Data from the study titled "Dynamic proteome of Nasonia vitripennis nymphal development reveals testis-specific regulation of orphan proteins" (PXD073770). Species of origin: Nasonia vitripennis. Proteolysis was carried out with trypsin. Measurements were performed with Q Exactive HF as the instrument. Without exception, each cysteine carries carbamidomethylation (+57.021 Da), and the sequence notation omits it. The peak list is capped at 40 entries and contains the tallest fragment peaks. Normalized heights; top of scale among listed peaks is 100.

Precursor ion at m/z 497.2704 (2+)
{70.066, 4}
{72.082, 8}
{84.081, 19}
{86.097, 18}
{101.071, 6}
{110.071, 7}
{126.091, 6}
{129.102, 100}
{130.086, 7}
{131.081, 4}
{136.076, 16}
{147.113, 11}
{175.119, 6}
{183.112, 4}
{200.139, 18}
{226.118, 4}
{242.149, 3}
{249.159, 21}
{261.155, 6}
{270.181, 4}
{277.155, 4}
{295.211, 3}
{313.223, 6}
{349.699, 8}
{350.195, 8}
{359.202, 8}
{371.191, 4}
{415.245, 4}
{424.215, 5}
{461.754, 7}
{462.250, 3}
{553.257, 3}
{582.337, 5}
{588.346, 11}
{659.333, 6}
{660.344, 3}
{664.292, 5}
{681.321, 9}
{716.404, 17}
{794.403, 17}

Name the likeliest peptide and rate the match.
AKIQEYNK 99%

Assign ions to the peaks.
129.102 is y_1-H2O, 84.081 is imm(K-NH3), 86.097 is imm(L/I), 200.139 is b_2, 794.403 is y_6, 136.076 is imm(Y), 147.113 is y_1, 681.321 is y_5, 461.754 is y_7^2, 130.086 is y_1-NH3, 101.071 is imm(Q), 313.223 is b_3, 261.155 is y_2, 664.292 is y_5-NH3, 424.215 is y_3, 277.155 is b_5-NH3^2, 371.191 is internal IQE, 183.112 is b_2-NH3, 295.211 is b_3-H2O, 553.257 is y_4

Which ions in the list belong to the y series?
y1, y2, y3, y4, y5, y6 and y7.